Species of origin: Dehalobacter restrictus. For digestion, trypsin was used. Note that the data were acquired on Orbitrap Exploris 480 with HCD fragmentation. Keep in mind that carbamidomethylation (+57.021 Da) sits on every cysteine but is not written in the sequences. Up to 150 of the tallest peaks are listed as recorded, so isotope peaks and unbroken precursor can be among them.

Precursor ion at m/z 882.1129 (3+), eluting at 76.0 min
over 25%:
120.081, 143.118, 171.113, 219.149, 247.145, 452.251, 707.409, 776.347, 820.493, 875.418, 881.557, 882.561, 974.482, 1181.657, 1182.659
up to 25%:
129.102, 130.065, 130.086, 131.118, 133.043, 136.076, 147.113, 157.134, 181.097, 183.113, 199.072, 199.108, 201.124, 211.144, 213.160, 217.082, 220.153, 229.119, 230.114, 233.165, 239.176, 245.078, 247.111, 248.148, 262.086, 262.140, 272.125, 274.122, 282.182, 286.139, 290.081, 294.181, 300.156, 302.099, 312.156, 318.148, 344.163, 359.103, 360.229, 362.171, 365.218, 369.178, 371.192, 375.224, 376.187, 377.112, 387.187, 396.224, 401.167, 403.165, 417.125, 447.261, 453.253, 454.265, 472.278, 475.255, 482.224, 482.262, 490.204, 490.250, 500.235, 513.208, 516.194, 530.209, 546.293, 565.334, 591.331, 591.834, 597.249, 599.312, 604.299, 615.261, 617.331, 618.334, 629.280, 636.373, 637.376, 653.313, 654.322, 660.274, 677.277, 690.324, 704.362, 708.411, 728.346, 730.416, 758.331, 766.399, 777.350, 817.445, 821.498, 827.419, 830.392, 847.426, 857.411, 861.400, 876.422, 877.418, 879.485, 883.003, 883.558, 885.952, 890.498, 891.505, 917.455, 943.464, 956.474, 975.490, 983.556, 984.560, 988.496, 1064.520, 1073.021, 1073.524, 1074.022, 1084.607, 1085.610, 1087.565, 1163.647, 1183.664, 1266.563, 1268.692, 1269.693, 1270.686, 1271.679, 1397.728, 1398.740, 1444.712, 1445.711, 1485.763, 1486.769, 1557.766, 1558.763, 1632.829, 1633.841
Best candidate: VFLDEGDVVLCESPTYLAAISAFK, probability 0.99
Modifications: only the fixed ones
Elemental formula: C121H186N26O38S
Monoisotopic mass: 2643.3142 Da
Mass error: +1.0 ppm
Intensity explained: 63%
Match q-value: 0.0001
Organism: Dehalobacter restrictus
Measured neutral mass: 2643.317 Da
Order taken from the database: V1-F2, G6-D7
Fragment matches:
147.113  y(1)
294.181  y(2)
365.218  y(3)
183.113  y(3)++
452.251  y(4)
565.334  y(5)
636.373  y(6)
707.409  y(7)
820.493  y(8)
983.556  y(9)
1084.607  y(10)
1181.657  y(11)
591.331  y(11)++
1268.692  y(12)
1397.728  y(13)
1557.766  y(14)
247.145  b(2)
360.229  b(3)
475.255  b(4)
604.299  b(5)
776.347  b(7)
875.418  b(8)
974.482  b(9)
1087.565  b(10)
129.102  y(1)-H2O
130.086  y(1)-NH3
1163.647  y(11)-H2O
827.419  y(15)-NH3++
758.331  b(7)-H2O
857.411  b(8)-H2O
956.474  b(9)-H2O
219.149  a(2)
447.261  a(4)
181.097  internal PT-H2O
199.072  internal ES-H2O
199.108  internal PT
201.124  internal IS
213.160  internal VL
217.082  internal ES
229.119  internal LD
245.078  internal DE
262.086  internal CE-CO
272.125  internal GDV
274.122  internal LC
286.139  internal SPT
290.081  internal CE
302.099  internal DEG
344.163  internal PTY-H2O
359.103  internal CES-H2O
362.171  internal PTY
371.192  internal GDVV
376.187  internal FLD
377.112  internal CES
401.167  internal EGDV
403.165  internal LCE
417.125  internal DEGD
546.293  internal PTYLA
617.331  internal PTYLAA
120.081  immonium F
133.043  immonium C(cam)
136.076  immonium Y
220.153  a(2) 13C
248.148  b(2) 13C
453.253  y(4) 13C
591.834  y(11)++ 13C
618.334  internal PTYLAA 13C
637.376  y(6) 13C
708.411  y(7) 13C
777.350  b(7) 13C
821.498  y(8) 13C
876.422  b(8) 13C
877.418  b(8) 13C2
975.490  b(9) 13C
984.560  y(9) 13C
1085.610  y(10) 13C
1182.659  y(11) 13C
1183.664  y(11) 13C2
1269.693  y(12) 13C
1270.686  y(12) 13C2
1271.679  y(12) 13C3
1398.740  y(13) 13C
1558.763  y(14) 13C
Likely co-fragmented peptide: GLESIPYDHFGSAPFFLIYDLDK (3+, m/z 882.10): b(2) 171.113, y(2) 262.140, b(3) 300.156, y(3) 375.224, b(4) 387.187, y(4) 490.250, y(5) 653.313, y(6) 766.399, y(7) 879.485, y(13) 1485.763, y(14) 1632.829